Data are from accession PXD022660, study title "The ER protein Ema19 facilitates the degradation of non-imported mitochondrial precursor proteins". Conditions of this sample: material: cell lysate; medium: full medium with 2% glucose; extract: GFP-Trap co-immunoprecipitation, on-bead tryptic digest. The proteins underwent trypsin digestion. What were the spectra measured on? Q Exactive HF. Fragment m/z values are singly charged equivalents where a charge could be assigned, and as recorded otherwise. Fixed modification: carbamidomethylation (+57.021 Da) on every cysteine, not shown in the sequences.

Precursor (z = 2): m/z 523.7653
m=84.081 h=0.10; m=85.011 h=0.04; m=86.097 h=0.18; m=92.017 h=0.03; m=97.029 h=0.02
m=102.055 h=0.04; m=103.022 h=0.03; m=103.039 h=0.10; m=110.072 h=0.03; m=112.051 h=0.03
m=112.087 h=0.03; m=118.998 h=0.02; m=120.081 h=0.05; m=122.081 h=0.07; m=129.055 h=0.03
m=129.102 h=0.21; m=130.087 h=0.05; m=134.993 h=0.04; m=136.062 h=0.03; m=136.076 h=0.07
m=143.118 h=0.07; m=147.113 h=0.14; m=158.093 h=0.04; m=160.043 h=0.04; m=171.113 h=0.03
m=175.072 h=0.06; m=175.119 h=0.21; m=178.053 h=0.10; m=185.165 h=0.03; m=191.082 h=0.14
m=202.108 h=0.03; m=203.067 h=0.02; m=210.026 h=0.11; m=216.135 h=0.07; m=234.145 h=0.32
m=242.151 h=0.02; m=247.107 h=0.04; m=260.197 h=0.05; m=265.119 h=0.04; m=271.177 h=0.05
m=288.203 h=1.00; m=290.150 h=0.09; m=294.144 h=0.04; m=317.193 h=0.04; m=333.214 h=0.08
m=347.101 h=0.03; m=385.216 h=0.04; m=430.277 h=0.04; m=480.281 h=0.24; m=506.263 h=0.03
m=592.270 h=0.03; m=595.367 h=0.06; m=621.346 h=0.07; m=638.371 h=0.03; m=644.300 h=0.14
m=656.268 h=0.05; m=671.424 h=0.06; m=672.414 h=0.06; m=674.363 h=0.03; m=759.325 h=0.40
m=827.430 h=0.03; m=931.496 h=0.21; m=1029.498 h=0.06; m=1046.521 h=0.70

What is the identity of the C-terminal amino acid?
Arginine (R)

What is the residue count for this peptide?
The peptide has 9 residues.

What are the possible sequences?
  DSGDRIDLR | 99%

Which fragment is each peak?
immonium L/I at 86.10; immonium R-NH3 at 112.09; y1-NH3 at 158.09; a2 at 175.07; y1 at 175.12; b2 at 203.07; y2-NH3 at 271.18; y2 at 288.20; y3-H2O at 385.22; b6 at 644.30; y5 at 672.41; b7 at 759.33; y7-NH3 at 827.43; y8 at 931.50; precursor at 1046.52

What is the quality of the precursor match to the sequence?
By calculation the m/z is 523.7649, which means an error of +0.8 ppm.